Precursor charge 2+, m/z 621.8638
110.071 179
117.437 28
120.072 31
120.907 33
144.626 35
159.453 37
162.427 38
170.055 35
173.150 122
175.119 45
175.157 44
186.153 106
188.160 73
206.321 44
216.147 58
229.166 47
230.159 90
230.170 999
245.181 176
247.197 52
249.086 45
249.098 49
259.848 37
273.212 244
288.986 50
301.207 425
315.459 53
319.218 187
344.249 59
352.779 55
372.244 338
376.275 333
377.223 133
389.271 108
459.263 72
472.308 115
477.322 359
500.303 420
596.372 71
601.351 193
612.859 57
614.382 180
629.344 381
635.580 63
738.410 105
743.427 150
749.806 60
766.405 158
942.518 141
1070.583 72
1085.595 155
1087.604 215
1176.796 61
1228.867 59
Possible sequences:
- [TMT6plex]-AAQEHTK[TMT6plex] - secure, 99%
Modified residues: a TMT 6/10/11-plex tag on the N-terminus and a TMT 6/10/11-plex tag on K7; Molecular formula: C48[13C]8H93N13[15N]2O16; Calculated mass: 1241.7134 Da; Share of listed intensity explained: 66%; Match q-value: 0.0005; Organism: Pisum sativum; Observed mass: 1241.713 Da
Identified fragments:
110.071 179 H immonium
117.437 28 n/a
120.072 31 n/a
120.907 33 n/a
144.626 35 n/a
159.453 37 n/a
162.427 38 n/a
170.055 35 n/a
173.150 122 n/a
175.119 45 n/a
175.157 44 n/a
186.153 106 n/a
188.160 73 n/a
206.321 44 n/a
216.147 58 n/a
229.166 47 n/a
230.159 90 n/a
230.170 999 whole tag
245.181 176 n/a
247.197 52 n/a
249.086 45 n/a
249.098 49 n/a
259.848 37 n/a
273.212 244 a1
288.986 50 n/a
301.207 425 b1
315.459 53 n/a
319.218 187 n/a
344.249 59 a2
352.779 55 n/a
372.244 338 b2
376.275 333 y1
377.223 133 n/a
389.271 108 n/a
459.263 72 n/a
472.308 115 a3
477.322 359 y2
500.303 420 b3
596.372 71 y3-H2O
601.351 193 a4
612.859 57 p-H2O++
614.382 180 y3
629.344 381 b4
635.580 63 n/a
738.410 105 a5
743.427 150 y4
749.806 60 n/a
766.405 158 b5
942.518 141 y6
1070.583 72 n/a
1085.595 155 n/a
1087.604 215 n/a
1176.796 61 n/a
1228.867 59 n/a

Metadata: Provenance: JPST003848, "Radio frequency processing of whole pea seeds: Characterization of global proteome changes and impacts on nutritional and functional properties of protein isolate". The sample was sourced from Lathyrus oleraceus subsp. oleraceus. The sample: material: seed protein isolate. Protease used: trypsin. Precursors were fragmented using HCD; instrument: Q Exactive.